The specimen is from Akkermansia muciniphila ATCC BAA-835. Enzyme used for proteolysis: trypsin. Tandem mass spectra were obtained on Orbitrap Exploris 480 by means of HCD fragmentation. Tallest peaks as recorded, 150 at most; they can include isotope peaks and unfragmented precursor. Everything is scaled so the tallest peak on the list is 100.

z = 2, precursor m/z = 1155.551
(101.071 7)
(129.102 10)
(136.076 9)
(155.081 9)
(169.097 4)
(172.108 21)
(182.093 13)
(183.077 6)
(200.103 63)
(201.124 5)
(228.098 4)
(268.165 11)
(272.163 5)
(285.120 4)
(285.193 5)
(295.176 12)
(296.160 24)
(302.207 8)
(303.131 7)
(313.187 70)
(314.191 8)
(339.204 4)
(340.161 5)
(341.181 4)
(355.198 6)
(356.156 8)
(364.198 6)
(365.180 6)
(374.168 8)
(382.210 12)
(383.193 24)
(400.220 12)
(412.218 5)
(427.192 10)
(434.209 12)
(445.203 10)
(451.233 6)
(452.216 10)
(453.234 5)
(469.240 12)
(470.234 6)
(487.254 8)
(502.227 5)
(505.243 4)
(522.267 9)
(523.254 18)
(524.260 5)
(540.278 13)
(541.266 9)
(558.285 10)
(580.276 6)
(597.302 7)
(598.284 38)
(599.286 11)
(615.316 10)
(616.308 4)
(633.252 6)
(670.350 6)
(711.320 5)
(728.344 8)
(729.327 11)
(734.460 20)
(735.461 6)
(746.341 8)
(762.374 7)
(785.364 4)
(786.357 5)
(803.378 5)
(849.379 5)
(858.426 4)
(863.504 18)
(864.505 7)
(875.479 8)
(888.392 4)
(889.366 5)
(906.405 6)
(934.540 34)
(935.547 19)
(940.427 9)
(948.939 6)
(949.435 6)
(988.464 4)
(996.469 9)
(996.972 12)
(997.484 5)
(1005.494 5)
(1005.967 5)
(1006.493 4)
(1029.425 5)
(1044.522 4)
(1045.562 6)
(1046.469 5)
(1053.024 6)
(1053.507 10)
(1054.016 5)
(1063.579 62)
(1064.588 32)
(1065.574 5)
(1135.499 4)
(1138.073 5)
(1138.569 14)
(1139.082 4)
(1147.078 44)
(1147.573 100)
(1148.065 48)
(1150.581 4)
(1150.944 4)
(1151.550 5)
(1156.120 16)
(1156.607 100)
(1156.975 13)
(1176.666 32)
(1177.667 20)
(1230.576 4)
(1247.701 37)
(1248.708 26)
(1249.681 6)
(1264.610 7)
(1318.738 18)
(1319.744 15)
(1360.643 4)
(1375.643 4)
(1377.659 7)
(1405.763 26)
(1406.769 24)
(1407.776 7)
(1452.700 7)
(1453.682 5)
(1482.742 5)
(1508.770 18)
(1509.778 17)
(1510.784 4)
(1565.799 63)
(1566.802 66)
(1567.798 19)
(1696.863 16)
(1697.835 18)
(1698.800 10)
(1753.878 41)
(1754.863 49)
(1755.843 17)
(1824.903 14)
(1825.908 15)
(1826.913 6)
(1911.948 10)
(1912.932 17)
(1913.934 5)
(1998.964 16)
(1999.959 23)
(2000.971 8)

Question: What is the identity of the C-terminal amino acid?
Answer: Leucine or isoleucine, symbol L/I.

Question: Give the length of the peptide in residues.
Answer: Peptide length = 23 residues.

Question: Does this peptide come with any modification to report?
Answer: Yes. What should be reported: cyclisation to pyroglutamate on the N-terminus and oxidation on M8.

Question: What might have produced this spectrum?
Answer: {"(pyro)-QAISSAGM(ox)GCSAAIEAERYLLGL": "90%"}

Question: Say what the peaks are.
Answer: y3 at 302.207; y6 at 734.460; y7 at 863.504; y8 at 934.540; y9 at 1063.579; y10 at 1176.666; y11 at 1247.701; y12 at 1318.738; y13 at 1405.763; y14 at 1508.770; y15 at 1565.799; b2 at 183.077; b3 at 296.160; b4 at 383.193; b6 at 541.266; b7 at 598.284; y9-H2O at 1045.562; b4-H2O at 365.180; b5-H2O at 452.216; b6-H2O at 523.254; b7-H2O at 580.276; a2 at 155.081; a3 at 268.165; a4 at 355.198; internal AIS at 272.163; internal SSAG at 303.131; imm(Q) at 101.071; imm(Y) at 136.076; b6-H2O M+1 at 524.260; b7 M+1 at 599.286; y6 M+1 at 735.461; y7 M+1 at 864.505; y8 M+1 at 935.547; y9 M+1 at 1064.588; y10 M+1 at 1177.667; y11 M+1 at 1248.708; y12 M+1 at 1319.744; y13 M+1 at 1406.769; y13 M+2 at 1407.776; y14 M+1 at 1509.778; y14 M+2 at 1510.784; y15 M+1 at 1566.802; y15 M+2 at 1567.798

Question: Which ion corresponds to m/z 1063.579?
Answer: The ion y9 gives the peak at m/z 1063.579; it corresponds to the last 9 residues (EAERYLLGL), charge 1+.

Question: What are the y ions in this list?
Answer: y3, y6, y7, y8, y9, y10, y11, y12, y13, y14 and y15.

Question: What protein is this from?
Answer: Thioredoxin reductase (Amuc_1269, B2URK9), residues 287 to 309.

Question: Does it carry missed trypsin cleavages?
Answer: The chain stayed uncut after R18, which makes 1.